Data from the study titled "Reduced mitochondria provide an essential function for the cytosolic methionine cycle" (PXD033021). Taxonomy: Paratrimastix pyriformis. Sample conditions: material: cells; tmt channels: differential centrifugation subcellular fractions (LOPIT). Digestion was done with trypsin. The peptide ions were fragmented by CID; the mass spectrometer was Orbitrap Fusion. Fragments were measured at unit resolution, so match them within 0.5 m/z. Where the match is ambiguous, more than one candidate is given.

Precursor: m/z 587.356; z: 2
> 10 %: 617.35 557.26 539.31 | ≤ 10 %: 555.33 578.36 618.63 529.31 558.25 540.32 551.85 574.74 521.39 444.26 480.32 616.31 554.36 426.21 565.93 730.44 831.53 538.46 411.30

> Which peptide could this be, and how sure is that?
LTQTIPSGK(tmt) [99%]

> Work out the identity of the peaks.
y4 617.35
b5 557.26
b5-H2O 539.31
parent-H2O²⁺ 578.36
a5 529.31
b5+i 558.25
b4 444.26
b4-H2O 426.21